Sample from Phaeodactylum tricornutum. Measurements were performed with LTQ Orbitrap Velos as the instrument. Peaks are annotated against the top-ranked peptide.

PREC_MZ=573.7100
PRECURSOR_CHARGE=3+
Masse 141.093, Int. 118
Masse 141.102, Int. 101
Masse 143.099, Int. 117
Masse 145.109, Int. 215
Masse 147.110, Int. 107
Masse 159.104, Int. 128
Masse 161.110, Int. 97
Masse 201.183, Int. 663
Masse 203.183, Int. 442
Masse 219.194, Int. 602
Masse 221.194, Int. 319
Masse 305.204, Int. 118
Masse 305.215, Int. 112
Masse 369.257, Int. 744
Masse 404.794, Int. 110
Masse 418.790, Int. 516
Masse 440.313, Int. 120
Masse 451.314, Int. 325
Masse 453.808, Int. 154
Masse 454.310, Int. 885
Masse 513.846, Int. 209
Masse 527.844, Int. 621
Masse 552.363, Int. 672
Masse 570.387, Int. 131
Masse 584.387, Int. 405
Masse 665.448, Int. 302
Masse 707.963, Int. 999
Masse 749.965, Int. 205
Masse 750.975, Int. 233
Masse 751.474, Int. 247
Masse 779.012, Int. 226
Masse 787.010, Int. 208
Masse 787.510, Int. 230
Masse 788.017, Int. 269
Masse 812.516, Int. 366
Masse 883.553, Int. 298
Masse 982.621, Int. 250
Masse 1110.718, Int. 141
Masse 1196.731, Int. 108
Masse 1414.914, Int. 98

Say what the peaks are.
{"451.314": "y1+ +K[iTRAQ8plex]", "552.363": "y2+ +T", "665.448": "y3+ +I", "812.516": "y4+ +F", "883.553": "y5+ +A", "982.621": "y6+ +V", "369.257": "b1++ +[iTRAQ8plex]-K[iTRAQ8plex]", "418.790": "b2++ +V", "454.310": "b3++ +A", "527.844": "b4++ +F", "584.387": "b5++ +I", "305.215": "tag ion"}

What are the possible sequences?
[iTRAQ8plex]-K[iTRAQ8plex]VAFITK[iTRAQ8plex]
Conf.: 99%

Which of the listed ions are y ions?
y1, y2, y3, y4, y5 and y6.